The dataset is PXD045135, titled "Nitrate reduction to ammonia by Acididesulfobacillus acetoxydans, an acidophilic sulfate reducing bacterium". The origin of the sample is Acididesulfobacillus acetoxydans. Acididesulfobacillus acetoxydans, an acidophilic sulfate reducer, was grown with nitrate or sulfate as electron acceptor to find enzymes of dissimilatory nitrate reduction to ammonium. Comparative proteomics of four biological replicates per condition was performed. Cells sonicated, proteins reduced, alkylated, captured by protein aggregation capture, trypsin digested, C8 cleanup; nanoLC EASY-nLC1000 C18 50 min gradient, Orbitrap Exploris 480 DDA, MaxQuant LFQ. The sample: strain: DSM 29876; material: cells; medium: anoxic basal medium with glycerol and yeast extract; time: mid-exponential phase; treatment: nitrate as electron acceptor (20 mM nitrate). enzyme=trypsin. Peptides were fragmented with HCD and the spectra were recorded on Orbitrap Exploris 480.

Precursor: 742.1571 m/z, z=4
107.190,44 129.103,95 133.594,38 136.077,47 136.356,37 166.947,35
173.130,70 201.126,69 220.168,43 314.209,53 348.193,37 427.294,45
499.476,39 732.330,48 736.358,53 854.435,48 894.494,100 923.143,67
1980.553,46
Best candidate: TVIIGDPKSEKSDELFQALGTFVETLK, 60%; alternatively other, 40%
Fragment matches: [(129.103, "y1-H2O"), (173.130, "a2"), (201.126, "b2"), (314.209, "b3"), (348.193, "TFV internal"), (427.294, "b4"), (894.494, "y8")]